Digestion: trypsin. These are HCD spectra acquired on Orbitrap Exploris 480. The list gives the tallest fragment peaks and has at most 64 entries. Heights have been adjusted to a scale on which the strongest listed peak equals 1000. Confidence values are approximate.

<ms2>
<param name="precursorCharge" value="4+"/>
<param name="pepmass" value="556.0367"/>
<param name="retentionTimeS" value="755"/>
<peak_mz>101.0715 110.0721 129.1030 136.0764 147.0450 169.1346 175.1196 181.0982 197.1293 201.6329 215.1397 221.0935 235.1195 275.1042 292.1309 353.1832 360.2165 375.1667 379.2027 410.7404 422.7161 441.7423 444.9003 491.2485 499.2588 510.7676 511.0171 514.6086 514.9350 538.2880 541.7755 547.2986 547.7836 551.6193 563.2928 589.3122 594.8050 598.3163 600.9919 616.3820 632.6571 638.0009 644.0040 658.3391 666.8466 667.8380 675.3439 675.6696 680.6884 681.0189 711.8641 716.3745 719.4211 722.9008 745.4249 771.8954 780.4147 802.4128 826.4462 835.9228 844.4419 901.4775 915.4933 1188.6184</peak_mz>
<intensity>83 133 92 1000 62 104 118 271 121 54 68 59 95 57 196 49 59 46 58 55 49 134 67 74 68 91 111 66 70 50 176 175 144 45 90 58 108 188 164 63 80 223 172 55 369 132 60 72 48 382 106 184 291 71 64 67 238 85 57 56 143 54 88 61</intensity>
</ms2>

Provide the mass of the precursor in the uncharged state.
(m/z − 1.00728) × 4 = 2220.118 Da.

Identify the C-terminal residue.
Arginine [R].

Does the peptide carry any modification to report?
Negative.

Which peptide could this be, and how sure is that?
YQELQQVHLTHSPEEARR [0.99]

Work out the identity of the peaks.
m/z 175.12: y(1)
m/z 201.63: y(3)^2
m/z 379.20: y(6)^2
m/z 844.44: y(7)
m/z 422.72: y(7)^2
m/z 491.25: y(8)^2
m/z 541.78: y(9)^2
m/z 598.32: y(10)^2
m/z 666.85: y(11)^2
m/z 444.90: y(11)^3
m/z 716.37: y(12)^2
m/z 780.41: y(13)^2
m/z 563.29: y(14)^3
m/z 600.99: y(15)^3
m/z 644.00: y(16)^3
m/z 292.13: b(2)
m/z 589.31: y(10)-H2O^2
m/z 658.34: y(11)-NH3^2
m/z 771.90: y(13)-NH3^2
m/z 835.92: y(14)-NH3^2
m/z 275.10: b(2)-NH3
m/z 197.13: int LT-H2O
m/z 215.14: int LT
m/z 101.07: immonium Q
m/z 110.07: immonium H
m/z 136.08: immonium Y

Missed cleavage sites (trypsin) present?
Yes, 1: after R17.